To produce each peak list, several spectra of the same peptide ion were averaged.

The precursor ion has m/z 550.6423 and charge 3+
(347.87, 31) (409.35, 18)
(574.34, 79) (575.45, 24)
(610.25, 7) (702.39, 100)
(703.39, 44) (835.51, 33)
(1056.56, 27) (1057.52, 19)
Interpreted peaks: b7-H2O²⁺ at 409.35 | y5 at 574.34 | y5+i at 575.45 | y6 at 702.39 | y6+i at 703.39 | b7 at 835.51 | y9 at 1056.56 | y9+i at 1057.52
Interpretation: PLVFHQLIQVADNR (confidence 0.90)
Calculated mass: 1648.9049 Da | Intensity explained: 90% | Cleavages seen: 4 of 13 | From protein: Enterobactin synthase component F (entF, P11454) | Position in protein: 116-129 | Protein's organism: Escherichia coli | Order not fixed by the main ion series: P1-H5, Q6-L7, V10-R14

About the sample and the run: Sample species: Escherichia coli. Fragmented using HCD. Expect fragment mass errors of up to 0.5 m/z.